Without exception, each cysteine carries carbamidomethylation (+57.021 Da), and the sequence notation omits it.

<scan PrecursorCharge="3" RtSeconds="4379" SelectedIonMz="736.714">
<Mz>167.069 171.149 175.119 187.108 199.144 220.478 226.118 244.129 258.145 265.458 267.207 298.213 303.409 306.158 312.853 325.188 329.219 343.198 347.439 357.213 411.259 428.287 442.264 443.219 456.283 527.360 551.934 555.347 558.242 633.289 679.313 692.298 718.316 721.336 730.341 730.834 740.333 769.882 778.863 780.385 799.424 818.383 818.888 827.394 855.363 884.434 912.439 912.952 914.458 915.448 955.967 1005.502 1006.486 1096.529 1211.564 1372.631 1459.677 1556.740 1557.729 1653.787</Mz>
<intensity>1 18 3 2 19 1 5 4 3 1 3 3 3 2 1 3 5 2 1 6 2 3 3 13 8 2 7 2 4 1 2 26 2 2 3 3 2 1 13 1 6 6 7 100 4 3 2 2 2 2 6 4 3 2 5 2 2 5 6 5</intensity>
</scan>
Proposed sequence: VVVSGLPPSGSWQDLKDHMR
P(correct): 0.99
Theoretical neutral mass: 2207.1157 Da; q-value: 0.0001; Neutral mass: 2207.120 Da; Stretches of unproven order: G10-Q13, L15-K16
Matched peaks: y14++ at 827.394, b2 at 199.144, a2 at 171.149, y13++ at 778.863, y3 at 443.219, y14-NH3++ at 818.888, int DLK at 357.213, y6 at 799.424, y14-H2O++ at 818.383, y17++ at 955.967, y14 at 1653.787, y13 at 1556.740, y9-NH3 at 1211.564, y4 at 558.242, y18++ at 1005.502, int KD at 244.129, y12++ at 730.341, int SGL at 258.145, y1 at 175.119, b5 at 442.264, b3 at 298.213, y11 at 1372.631, int VS at 187.108, int VVSG at 343.198, b6 at 555.347, y12 at 1459.677, y12-H2O++ at 721.336, y2 at 306.158, y7 at 914.458, y16++ at 912.439

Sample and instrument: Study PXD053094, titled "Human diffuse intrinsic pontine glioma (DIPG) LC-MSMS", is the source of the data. Species sampled: Homo sapiens. Experimental condition: material: anti-Flag immunoprecipitate from whole-cell lysate; extract: Flag affinity pull-down, SDS-PAGE gel bands. Peptides were produced with trypsin as the protease. Recorded with HCD fragmentation (instrument: Q Exactive HF).